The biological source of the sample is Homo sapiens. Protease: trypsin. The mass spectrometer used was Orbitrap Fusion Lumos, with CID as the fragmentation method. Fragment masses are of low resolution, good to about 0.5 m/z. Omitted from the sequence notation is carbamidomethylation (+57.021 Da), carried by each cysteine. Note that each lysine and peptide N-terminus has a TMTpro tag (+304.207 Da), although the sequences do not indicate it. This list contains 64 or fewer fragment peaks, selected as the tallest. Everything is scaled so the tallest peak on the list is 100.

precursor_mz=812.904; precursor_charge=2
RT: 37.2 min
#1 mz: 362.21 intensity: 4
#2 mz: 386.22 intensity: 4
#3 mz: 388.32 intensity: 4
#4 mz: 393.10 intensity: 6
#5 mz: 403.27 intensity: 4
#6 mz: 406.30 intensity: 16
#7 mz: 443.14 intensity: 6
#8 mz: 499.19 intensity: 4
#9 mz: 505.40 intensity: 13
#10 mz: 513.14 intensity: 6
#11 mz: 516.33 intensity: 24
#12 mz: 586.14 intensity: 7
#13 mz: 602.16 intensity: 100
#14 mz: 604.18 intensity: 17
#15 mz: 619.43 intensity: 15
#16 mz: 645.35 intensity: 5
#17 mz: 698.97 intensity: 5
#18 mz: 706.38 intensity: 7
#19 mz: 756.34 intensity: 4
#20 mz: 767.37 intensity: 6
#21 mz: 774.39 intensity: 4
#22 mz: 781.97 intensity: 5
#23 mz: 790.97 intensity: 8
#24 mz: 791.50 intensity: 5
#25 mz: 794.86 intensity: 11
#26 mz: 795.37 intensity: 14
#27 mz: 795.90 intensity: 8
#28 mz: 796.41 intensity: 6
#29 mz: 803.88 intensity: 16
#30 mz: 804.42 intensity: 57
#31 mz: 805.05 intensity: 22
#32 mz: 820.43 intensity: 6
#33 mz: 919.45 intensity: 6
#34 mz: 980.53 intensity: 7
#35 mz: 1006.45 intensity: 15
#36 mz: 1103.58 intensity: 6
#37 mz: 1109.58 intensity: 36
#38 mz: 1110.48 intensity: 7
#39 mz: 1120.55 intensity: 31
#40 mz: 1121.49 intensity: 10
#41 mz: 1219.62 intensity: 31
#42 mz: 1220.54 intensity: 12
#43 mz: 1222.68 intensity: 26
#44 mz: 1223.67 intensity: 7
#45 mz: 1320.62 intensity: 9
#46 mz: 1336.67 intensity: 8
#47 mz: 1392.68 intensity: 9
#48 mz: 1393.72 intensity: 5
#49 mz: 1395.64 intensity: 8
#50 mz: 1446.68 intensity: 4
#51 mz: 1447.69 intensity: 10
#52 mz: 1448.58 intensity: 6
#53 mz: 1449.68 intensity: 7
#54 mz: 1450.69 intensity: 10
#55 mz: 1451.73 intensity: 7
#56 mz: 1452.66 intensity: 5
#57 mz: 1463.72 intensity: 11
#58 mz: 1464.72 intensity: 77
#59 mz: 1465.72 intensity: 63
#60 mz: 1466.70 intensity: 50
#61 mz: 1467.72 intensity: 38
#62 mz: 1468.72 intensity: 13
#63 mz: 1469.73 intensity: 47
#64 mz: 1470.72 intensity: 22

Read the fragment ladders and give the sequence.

Given a precursor m/z of 812.904 and a charge of 2+, the neutral mass equals 1623.793 Da.

y series from the C-terminal end, starting value H2O + H+ (19.018):
y 403.27: +384.25 = an unassigned stretch
y 516.33: +113.06 = L/I
y 645.35: +129.02 = E
y 919.45: +274.10 = a gap consistent with C(+57.02) + N, or H + H
y 1006.45: +87.00 = S
y 1120.55: +114.10 = N
y 1219.62: +99.07 = V
Whole peptide (MH+) minus the last y ion: 405.18 = T with the terminal +304.21

Start at 1.007 (a proton) and follow the b series from the N-terminus:
b1 406.30: +405.29 = T with the terminal +304.21
b2 505.40: +99.10 = V
b3 619.43: +114.03 = N
b4 706.38: +86.95 = S
b5 820.43: +114.05 = N
b6 980.53: +160.10 = C(+57.02)
b7 1109.58: +129.05 = E
b8 1222.68: +113.10 = L/I
b9 1336.67: +113.99 = N
b10 1450.69: +114.02 = N
Whole peptide (MH+, less water) minus the last b ion: 156.10 = R

It matches TVNSNCEINNR, which is 1623.796 Da by calculation. The mass differences alone cannot distinguish L from I.

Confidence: 99%
Fragment annotation: 386.22 is y3-17; 403.27 is y3; 406.30 is b1; 505.40 is b2; 516.33 is y4; 619.43 is b3; 645.35 is y5; 706.38 is b4; 803.88 is precursor-18^2; 820.43 is b5; 919.45 is y7; 980.53 is b6; 1006.45 is y8; 1103.58 is y9-17; 1109.58 is b7; 1110.48 is b7 13C; 1120.55 is y9; 1121.49 is y9 13C; 1219.62 is y10; 1220.54 is y10 13C; 1222.68 is b8; 1223.67 is b8 13C; 1336.67 is b9; 1450.69 is b10; 1451.73 is b10 13C